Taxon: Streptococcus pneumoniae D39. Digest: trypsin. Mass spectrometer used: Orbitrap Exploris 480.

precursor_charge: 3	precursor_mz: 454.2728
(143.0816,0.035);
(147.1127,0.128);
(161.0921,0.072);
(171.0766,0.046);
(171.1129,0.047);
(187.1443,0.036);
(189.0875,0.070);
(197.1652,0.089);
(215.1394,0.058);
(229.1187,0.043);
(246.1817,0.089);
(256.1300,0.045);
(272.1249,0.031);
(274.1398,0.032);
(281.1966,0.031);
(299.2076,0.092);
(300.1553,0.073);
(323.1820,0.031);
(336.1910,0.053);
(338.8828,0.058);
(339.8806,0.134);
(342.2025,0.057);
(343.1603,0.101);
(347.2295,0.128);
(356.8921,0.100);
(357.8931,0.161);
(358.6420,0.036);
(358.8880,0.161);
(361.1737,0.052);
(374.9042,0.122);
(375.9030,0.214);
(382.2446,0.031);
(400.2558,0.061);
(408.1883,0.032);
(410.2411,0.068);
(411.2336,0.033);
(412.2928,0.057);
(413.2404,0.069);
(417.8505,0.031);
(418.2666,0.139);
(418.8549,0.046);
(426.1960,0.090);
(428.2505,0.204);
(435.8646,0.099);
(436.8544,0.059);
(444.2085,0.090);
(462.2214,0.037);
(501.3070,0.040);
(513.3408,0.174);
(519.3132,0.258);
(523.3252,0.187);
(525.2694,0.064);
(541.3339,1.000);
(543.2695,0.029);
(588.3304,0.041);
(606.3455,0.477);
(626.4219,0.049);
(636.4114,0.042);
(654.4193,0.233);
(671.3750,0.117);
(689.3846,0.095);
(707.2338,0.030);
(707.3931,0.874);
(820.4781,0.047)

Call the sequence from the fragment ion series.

With a charge of 3+, the precursor at m/z 454.2728 amounts to 1359.797 Da as a neutral molecule.

The y ladder begins at 19.018 (water plus a proton) and is read from the C-terminus:
y1 147.1127: +128.0949 = K
y2 246.1817: +99.0690 = V
y3 347.2295: +101.0478 = T
y4 418.2666: +71.0371 = A
y5 519.3132: +101.0466 = T
y6 606.3455: +87.0323 = S
y7 707.3931: +101.0476 = T
y8 820.4781: +113.0850 = L/I
MH+ - last y ion: 540.33 = residues left unassigned

b ladder (N-terminus first), start = proton (1.007):
b? 299.2076: +298.2003 = residues left unassigned
b? 428.2505: +129.0429 = E
b? 541.3339: +113.0834 = L/I
b? 654.4193: +113.0854 = L/I

Partial sequence: <gap 298.2003>ELLTSTATVK. L is written for L/I.

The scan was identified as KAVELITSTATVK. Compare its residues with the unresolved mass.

- KAV: calculated 298.200, observed 298.2003
Total: 1359.797 Da calculated, 1359.797 Da from the precursor.

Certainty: very strong, 99%
Peak identities:
| m/z | ion |
|---|---|
| 541.3339 | b5 |
| 707.3931 | y7 |
| 606.3455 | y6 |
| 519.3132 | y5 |
| 654.4193 | b6 |
| 428.2505 | b4 |
| 523.3252 | b5-H2O |
| 513.3408 | a5 |
| 418.2666 | y4 |
| 147.1127 | y1 |
| 347.2295 | y3 |
| 689.3846 | y7-H2O |
| 299.2076 | b3 |
| 246.1817 | y2 |
| 300.1553 | internal AVE |
| 161.0921 | internal TS-CO |
| 189.0875 | internal TS |
| 413.2404 | b8-NH3++ |
| 410.2411 | b4-H2O |
| 400.2558 | y4-H2O |
| 215.1394 | internal IT |
| 342.2025 | internal VEL |
| 361.1737 | internal TSTA |
| 626.4219 | a6 |
| 171.1129 | internal AV |
| 820.4781 | y8 |
| 171.0766 | internal TS-H2O |
| 256.1300 | internal TAT-H2O |
| 229.1187 | internal VE |
| 636.4114 | b6-H2O |
| 588.3304 | y6-H2O |
| 501.3070 | y5-H2O |
| 187.1443 | internal IT-CO |
| 274.1398 | internal TAT |
| 281.1966 | b3-H2O |